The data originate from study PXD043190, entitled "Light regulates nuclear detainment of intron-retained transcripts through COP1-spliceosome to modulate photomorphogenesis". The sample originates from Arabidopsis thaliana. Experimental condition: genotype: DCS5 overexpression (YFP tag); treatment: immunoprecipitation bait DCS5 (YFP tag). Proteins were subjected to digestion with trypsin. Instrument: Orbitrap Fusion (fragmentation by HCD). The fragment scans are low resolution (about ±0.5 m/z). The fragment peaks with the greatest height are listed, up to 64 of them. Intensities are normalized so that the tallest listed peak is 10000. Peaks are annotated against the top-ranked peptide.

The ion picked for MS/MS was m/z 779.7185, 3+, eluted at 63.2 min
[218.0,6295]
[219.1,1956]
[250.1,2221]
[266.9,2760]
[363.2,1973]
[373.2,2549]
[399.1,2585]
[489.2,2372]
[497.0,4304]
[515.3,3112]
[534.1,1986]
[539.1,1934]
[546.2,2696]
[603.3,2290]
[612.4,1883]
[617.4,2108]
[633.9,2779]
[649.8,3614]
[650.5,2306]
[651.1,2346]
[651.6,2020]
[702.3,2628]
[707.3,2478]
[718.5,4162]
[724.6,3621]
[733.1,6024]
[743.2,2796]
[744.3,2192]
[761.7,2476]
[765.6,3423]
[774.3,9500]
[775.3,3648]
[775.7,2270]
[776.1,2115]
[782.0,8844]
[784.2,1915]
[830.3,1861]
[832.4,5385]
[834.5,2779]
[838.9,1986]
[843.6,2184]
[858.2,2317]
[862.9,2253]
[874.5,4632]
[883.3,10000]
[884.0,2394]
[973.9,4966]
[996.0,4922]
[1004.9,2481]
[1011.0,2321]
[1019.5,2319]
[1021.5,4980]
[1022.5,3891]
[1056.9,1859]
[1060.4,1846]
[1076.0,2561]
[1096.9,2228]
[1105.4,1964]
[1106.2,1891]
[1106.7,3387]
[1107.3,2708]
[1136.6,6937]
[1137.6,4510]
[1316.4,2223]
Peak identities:
b16²⁺	883.3
b14²⁺	782.0
y10	1136.6
y2	218.0
y9	1021.5
b18²⁺	996.0
y8	874.5
y10 13C	1137.6
y9 13C	1022.5
b12-H2O²⁺	649.8
b5	515.3
b7	743.2
b4-NH3	399.1
y18²⁺	1019.5
y15²⁺	862.9
b12	1316.4
y20²⁺	1105.4
b8	830.3
b19²⁺	1060.4
Best candidate: KGDDVVESNEKDFVSDILEAK [99%]
Modified residues: none | Molecular formula: C100H161N25O39 | Monoisotopic mass: 2336.1384 Da | Mass error: -2.0 ppm | Share of listed intensity explained: 38%